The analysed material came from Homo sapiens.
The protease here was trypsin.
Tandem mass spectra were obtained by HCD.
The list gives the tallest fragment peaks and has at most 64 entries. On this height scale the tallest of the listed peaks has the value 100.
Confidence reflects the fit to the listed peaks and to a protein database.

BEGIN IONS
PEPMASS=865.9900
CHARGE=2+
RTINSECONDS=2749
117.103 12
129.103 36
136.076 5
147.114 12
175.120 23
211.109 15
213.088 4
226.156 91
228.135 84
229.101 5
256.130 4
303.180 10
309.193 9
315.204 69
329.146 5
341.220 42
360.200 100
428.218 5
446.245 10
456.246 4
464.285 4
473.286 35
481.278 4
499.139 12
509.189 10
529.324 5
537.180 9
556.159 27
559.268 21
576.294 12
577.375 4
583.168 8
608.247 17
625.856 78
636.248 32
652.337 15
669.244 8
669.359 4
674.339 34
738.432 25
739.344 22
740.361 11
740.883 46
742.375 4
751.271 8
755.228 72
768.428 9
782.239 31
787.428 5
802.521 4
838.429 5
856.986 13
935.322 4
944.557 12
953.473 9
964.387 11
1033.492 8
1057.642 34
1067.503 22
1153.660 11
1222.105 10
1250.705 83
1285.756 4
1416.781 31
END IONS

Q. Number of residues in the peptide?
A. Number of residues: 17.

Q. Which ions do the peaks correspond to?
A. 129.103 is y1-H2O | 147.114 is y1 | 228.135 is a3 | 256.130 is b3 | 315.204 is y3 | 446.245 is y4 | 464.285 is int PPGVI | 481.278 is b5 | 529.324 is b11²⁺ | 577.375 is int PPGVIL | 625.856 is y12²⁺ | 674.339 is y6 | 738.432 is y14²⁺ | 787.428 is y7 | 856.986 is p-H2O²⁺ | 944.557 is b10 | 1057.642 is b11 | 1153.660 is y11 | 1250.705 is y12 | 1416.781 is b14

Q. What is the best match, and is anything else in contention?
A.
1) GPTPKPPGVILPMMPAK (confidence 0.99)

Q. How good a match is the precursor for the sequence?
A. Calculated m/z 865.9884 implies an error of +1.8 ppm.

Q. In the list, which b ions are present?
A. b3, b5, b10, b11 and b14.

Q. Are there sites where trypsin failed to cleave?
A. No site was missed.